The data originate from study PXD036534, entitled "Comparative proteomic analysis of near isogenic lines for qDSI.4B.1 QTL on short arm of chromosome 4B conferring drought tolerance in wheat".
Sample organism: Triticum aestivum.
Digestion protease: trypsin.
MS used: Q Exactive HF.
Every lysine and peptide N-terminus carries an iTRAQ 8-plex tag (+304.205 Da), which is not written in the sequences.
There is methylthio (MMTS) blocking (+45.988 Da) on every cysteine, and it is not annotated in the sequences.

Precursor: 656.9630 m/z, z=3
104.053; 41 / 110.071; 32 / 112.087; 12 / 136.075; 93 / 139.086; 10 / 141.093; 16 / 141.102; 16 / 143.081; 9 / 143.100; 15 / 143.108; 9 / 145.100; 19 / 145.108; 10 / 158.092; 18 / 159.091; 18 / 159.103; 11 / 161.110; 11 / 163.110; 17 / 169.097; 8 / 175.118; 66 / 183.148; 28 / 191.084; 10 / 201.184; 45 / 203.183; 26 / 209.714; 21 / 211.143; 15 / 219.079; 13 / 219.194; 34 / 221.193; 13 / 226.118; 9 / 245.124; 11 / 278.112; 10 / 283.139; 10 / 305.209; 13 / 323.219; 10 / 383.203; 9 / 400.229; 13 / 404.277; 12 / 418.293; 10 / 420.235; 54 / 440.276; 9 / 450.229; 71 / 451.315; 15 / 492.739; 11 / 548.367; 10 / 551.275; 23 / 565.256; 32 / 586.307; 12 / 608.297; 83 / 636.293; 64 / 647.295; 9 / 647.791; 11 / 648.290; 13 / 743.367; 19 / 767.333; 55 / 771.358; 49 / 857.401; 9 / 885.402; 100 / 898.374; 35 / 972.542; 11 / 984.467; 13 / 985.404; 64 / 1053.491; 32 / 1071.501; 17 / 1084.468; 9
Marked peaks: 175.118 -> y1 +R, 450.229 -> y4 +STS, 565.256 -> y5 +D, 636.293 -> y6 +A, 767.333 -> y7 +M, 898.374 -> y8 +M, 985.404 -> y9 +S, 1084.468 -> y10 +V, 420.235 -> b1 +D, 551.275 -> b2 +M, 608.297 -> b3 +G, 771.358 -> b4 +Y, 885.402 -> b5 +N, 984.467 -> b6 +V, 1071.501 -> b7 +S, 158.092 -> y1-NH3, 245.124 -> y2-NH3, 1053.491 -> b7-H2O, 743.367 -> a4, 191.084 -> internal SM-CO, 219.079 -> internal SM, 278.112 -> internal YN, 104.053 -> M immonium, 112.087 -> R-NH3 immonium, 136.075 -> Y immonium, 305.209 -> whole tag
What it could be:
1. DMGYNVSMMADSTSR	99%
Mods: only the fixed ones
Elemental formula: C72[13C]7H129N22[15N]O29S3
Monoisotopic mass: 1967.8694 Da
Share of listed intensity explained: 64%
Bonds covered: 12 of 14
Precursor neutral mass: 1967.867 Da
Stretches of unproven order: S12-S14